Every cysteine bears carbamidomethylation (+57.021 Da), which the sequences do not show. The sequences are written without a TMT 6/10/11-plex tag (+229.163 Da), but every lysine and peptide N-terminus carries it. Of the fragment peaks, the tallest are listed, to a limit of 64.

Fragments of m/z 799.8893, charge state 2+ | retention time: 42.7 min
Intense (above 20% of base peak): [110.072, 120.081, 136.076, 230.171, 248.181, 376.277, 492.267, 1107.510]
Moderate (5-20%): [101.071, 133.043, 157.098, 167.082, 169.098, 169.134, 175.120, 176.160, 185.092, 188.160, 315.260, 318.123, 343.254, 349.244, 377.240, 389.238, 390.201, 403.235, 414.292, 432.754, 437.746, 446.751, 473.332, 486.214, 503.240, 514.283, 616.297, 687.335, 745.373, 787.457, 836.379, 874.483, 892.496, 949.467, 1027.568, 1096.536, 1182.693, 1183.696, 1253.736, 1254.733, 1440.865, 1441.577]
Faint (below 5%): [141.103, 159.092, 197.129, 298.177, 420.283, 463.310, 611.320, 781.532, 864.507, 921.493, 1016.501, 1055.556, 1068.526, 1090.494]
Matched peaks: F immonium (120.081), C(cam) immonium (133.043), y1 (175.120), tag ion (230.171), y2-17 (318.123), a1 (349.244), b1 (377.240), y4-17 (486.214), b2 (492.267), y4 (503.240), b5 (836.379), b6 (949.467), b7 (1096.536), y9 (1107.510)
Call: FDPSCLFPACR (very high)
Mass error: +3.5 ppm
Explained intensity: 44%
Cleavages seen: 6 of 10
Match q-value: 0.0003
Precursor neutral mass: 1597.764 Da
Residues whose order the peaks leave open: P3-C5, P8-C10

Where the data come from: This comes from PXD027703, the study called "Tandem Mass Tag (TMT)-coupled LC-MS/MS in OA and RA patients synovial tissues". Source organism: Homo sapiens. Experimental condition: run type: fraction series; material: synovial tissue; mixed groups: rheumatoid arthritis pools and osteoarthritis pools; extract: high pH reversed-phase peptide fraction. Proteins were proteolysed with trypsin. The peptide ions were fragmented by HCD; the mass spectrometer was Q Exactive.